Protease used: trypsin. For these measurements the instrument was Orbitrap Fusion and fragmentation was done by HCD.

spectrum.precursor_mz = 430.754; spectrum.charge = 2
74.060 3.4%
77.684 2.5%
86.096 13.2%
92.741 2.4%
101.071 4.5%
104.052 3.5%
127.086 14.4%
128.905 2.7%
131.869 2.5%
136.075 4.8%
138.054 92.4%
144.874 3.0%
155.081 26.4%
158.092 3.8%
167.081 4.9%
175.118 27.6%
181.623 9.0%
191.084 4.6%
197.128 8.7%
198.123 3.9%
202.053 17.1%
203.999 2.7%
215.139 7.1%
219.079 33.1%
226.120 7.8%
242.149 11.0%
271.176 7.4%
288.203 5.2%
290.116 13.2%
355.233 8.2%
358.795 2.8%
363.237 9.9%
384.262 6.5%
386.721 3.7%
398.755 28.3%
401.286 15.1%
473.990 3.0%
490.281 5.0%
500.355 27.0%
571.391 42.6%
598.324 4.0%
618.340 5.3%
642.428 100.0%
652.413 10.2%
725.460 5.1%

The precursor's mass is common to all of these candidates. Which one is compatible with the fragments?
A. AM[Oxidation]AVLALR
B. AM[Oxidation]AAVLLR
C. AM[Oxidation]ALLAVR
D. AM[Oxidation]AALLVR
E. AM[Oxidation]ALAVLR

It's B: AM[Oxidation]AAVLLR. Count of matched b and y ions: 6 for A, 8 for B, 5 for C, 6 for D and 6 for E.

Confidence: near certain, 99%
Annotation: 175.118 y1, 288.203 y2, 401.286 y3, 500.355 y4, 571.391 y5, 642.428 y6, 219.079 b2, 290.116 b3, 158.092 y1-NH3, 271.176 y2-NH3, 384.262 y3-NH3, 386.721 y7-NH3^2+, 155.081 b2-CH4SO, 226.120 b3-CH4SO, 191.084 a2, 398.755 parent-CH4SO^2+, 242.149 int. AAV, 355.233 int. AAVL, 86.096 imm L/I, 104.052 imm M